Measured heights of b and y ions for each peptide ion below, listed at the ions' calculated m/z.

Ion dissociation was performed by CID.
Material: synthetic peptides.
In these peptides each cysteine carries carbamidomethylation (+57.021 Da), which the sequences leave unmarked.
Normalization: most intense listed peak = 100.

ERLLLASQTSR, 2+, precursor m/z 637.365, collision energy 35
productMz:262.151 i:1 annotation:y2
productMz:286.151 i:12 annotation:b2
productMz:399.235 i:2 annotation:b3
productMz:491.257 i:2 annotation:y4
productMz:512.319 i:3 annotation:b4
productMz:550.309 i:2 annotation:b10++
productMz:572.844 i:100 annotation:y10++
productMz:578.289 i:9 annotation:y5
productMz:625.403 i:5 annotation:b5
productMz:649.326 i:16 annotation:y6
productMz:696.440 i:6 annotation:b6
productMz:762.410 i:15 annotation:y7
productMz:783.472 i:3 annotation:b7
productMz:875.495 i:12 annotation:y8
productMz:911.531 i:5 annotation:b8
productMz:988.579 i:22 annotation:y9
productMz:1012.579 i:3 annotation:b9
productMz:1099.611 i:5 annotation:b10

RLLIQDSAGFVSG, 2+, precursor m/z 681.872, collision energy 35
productMz:262.140 i:4 annotation:y3
productMz:383.277 i:3 annotation:b3
productMz:409.208 i:1 annotation:y4
productMz:466.230 i:2 annotation:y5
productMz:477.772 i:2 annotation:b9++
productMz:496.361 i:6 annotation:b4
productMz:537.267 i:7 annotation:y6
productMz:551.306 i:27 annotation:b10++
productMz:600.840 i:100 annotation:b11++
productMz:624.299 i:10 annotation:y7
productMz:644.356 i:38 annotation:b12++
productMz:739.326 i:5 annotation:y8
productMz:826.478 i:4 annotation:b7
productMz:867.384 i:4 annotation:y9
productMz:897.515 i:8 annotation:b8
productMz:954.537 i:6 annotation:b9
productMz:980.468 i:3 annotation:y10
productMz:1101.605 i:25 annotation:b10
productMz:1200.674 i:7 annotation:b11

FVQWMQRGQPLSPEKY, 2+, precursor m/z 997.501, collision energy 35
productMz:310.176 i:5 annotation:y2
productMz:375.203 i:2 annotation:b3
productMz:536.271 i:25 annotation:y4
productMz:561.282 i:2 annotation:b4
productMz:623.304 i:17 annotation:y5
productMz:692.323 i:2 annotation:b5
productMz:810.404 i:5 annotation:y13++
productMz:820.381 i:1 annotation:b6
productMz:833.440 i:54 annotation:y7
productMz:874.433 i:10 annotation:y14++
productMz:906.964 i:2 annotation:b15++
productMz:923.967 i:2 annotation:y15++
productMz:961.499 i:1 annotation:y8
productMz:976.482 i:9 annotation:b7
productMz:1018.520 i:5 annotation:y9
productMz:1033.504 i:6 annotation:b8
productMz:1161.562 i:100 annotation:b9
productMz:1174.621 i:6 annotation:y10
productMz:1258.615 i:1 annotation:b10
productMz:1302.680 i:5 annotation:y11
productMz:1371.699 i:40 annotation:b11
productMz:1433.721 i:6 annotation:y12
productMz:1458.731 i:73 annotation:b12
productMz:1619.800 i:5 annotation:y13
productMz:1684.826 i:8 annotation:b14

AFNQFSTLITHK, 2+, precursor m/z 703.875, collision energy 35
productMz:219.113 i:5 annotation:b2
productMz:284.172 i:9 annotation:y2
productMz:333.156 i:7 annotation:b3
productMz:385.219 i:43 annotation:y3
productMz:400.237 i:2 annotation:y7++
productMz:461.214 i:15 annotation:b4
productMz:498.303 i:33 annotation:y4
productMz:537.801 i:5 annotation:y9++
productMz:594.822 i:79 annotation:y10++
productMz:608.283 i:26 annotation:b5
productMz:611.388 i:23 annotation:y5
productMz:630.822 i:5 annotation:b11++
productMz:668.356 i:15 annotation:y11++
productMz:695.315 i:46 annotation:b6
productMz:712.435 i:16 annotation:y6
productMz:796.362 i:4 annotation:b7
productMz:799.467 i:99 annotation:y7
productMz:909.446 i:9 annotation:b8
productMz:946.536 i:100 annotation:y8
productMz:1022.531 i:14 annotation:b9
productMz:1074.594 i:25 annotation:y9
productMz:1123.578 i:6 annotation:b10
productMz:1188.637 i:17 annotation:y10
productMz:1260.637 i:12 annotation:b11

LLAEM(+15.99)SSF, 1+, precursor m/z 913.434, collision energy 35
productMz:340.150 i:1 annotation:y3
productMz:427.255 i:9 annotation:b4
productMz:487.186 i:27 annotation:y4
productMz:574.291 i:34 annotation:b5
productMz:616.228 i:20 annotation:y5
productMz:661.323 i:39 annotation:b6
productMz:687.265 i:44 annotation:y6
productMz:748.355 i:100 annotation:b7
productMz:800.349 i:2 annotation:y7

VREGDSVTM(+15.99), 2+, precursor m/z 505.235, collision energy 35
productMz:166.053 i:17 annotation:y1
productMz:256.177 i:4 annotation:b2
productMz:267.101 i:58 annotation:y2
productMz:366.169 i:3 annotation:y3
productMz:385.219 i:2 annotation:b3
productMz:422.712 i:5 annotation:b8++
productMz:442.241 i:2 annotation:b4
productMz:453.201 i:8 annotation:y4
productMz:455.700 i:2 annotation:y8++
productMz:557.268 i:9 annotation:b5
productMz:625.250 i:2 annotation:y6
productMz:644.300 i:7 annotation:b6
productMz:743.368 i:100 annotation:b7
productMz:754.292 i:9 annotation:y7
productMz:844.416 i:59 annotation:b8

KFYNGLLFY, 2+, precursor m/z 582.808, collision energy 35
productMz:182.081 i:26 annotation:y1
productMz:276.171 i:3 annotation:b2
productMz:329.150 i:69 annotation:y2
productMz:418.737 i:5 annotation:b7++
productMz:439.234 i:9 annotation:b3
productMz:442.234 i:16 annotation:y3
productMz:492.271 i:25 annotation:b8++
productMz:553.277 i:5 annotation:b4
productMz:555.318 i:1 annotation:y4
productMz:610.298 i:1 annotation:b5
productMz:612.339 i:4 annotation:y5
productMz:723.382 i:24 annotation:b6
productMz:726.382 i:7 annotation:y6
productMz:836.466 i:92 annotation:b7
productMz:889.445 i:2 annotation:y7
productMz:983.535 i:100 annotation:b8